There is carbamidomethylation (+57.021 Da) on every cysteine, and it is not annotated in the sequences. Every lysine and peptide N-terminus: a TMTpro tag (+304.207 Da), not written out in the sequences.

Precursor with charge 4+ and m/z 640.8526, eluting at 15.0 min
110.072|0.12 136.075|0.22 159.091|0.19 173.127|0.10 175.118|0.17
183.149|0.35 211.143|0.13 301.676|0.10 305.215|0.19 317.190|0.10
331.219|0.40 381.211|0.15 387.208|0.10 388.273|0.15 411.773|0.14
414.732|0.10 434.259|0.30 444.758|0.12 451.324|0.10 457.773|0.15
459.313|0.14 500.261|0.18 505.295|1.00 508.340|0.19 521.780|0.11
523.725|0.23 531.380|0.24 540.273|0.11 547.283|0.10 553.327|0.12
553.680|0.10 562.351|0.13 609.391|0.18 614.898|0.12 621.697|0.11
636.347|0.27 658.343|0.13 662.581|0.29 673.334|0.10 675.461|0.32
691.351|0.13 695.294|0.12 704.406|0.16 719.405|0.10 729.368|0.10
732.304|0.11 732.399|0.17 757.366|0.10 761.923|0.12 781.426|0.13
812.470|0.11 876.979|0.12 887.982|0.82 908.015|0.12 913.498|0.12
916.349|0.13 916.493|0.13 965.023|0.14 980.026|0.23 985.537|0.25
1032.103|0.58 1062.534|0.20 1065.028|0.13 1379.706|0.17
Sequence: EAPPSPLTSLALLEEYVDRR - fairly high, 90%
Modifications: only the fixed ones
Molecular formula: C108[13C]7H187N27[15N]2O36
Precursor mass error: -2.2 ppm
Backbone bonds with an ion: 8 of 19
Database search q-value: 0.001
Protein match: EMILIN-3 (EMILIN3, Q9NT22)
Residues the ladder does not order: P4-S5, P6-T8, S9-L12, L13-D18
Assignments:
110.072|0.12[unknown] 136.075|0.22[immonium Y] 159.091|0.19[unknown] 173.127|0.10[unknown] 175.118|0.17[y(1)]
183.149|0.35[unknown] 211.143|0.13[unknown] 301.676|0.10[unknown] 305.215|0.19[cleaved tag] 317.190|0.10[unknown]
331.219|0.40[y(2)] 381.211|0.15[unknown] 387.208|0.10[unknown] 388.273|0.15[unknown] 411.773|0.14[unknown]
414.732|0.10[unknown] 434.259|0.30[b(1)] 444.758|0.12[unknown] 451.324|0.10[unknown] 457.773|0.15[unknown]
459.313|0.14[unknown] 500.261|0.18[unknown] 505.295|1.00[b(2)] 508.340|0.19[unknown] 521.780|0.11[unknown]
523.725|0.23[unknown] 531.380|0.24[unknown] 540.273|0.11[y(8) 2+] 547.283|0.10[unknown] 553.327|0.12[unknown]
553.680|0.10[unknown] 562.351|0.13[unknown] 609.391|0.18[unknown] 614.898|0.12[unknown] 621.697|0.11[unknown]
636.347|0.27[precursor-H2O 4+] 658.343|0.13[unknown] 662.581|0.29[unknown] 673.334|0.10[unknown] 675.461|0.32[unknown]
691.351|0.13[y(5)-NH3] 695.294|0.12[unknown] 704.406|0.16[unknown] 719.405|0.10[unknown] 729.368|0.10[unknown]
732.304|0.11[unknown] 732.399|0.17[y(12) 2+] 757.366|0.10[unknown] 761.923|0.12[unknown] 781.426|0.13[unknown]
812.470|0.11[unknown] 876.979|0.12[unknown] 887.982|0.82[y(15) 2+] 908.015|0.12[unknown] 913.498|0.12[unknown]
916.349|0.13[unknown] 916.493|0.13[unknown] 965.023|0.14[unknown] 980.026|0.23[y(17) 2+] 985.537|0.25[unknown]
1032.103|0.58[unknown] 1062.534|0.20[y(8)-NH3] 1065.028|0.13[unknown] 1379.706|0.17[unknown]

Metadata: The analysed material came from Homo sapiens. Conditions of this sample: run type: fraction series; material: spinal cord tissue; extract: high-pH reversed-phase peptide fraction; fraction: 87. The proteins were cleaved with trypsin. Instrument used: Orbitrap Astral. Fragmentation used: HCD.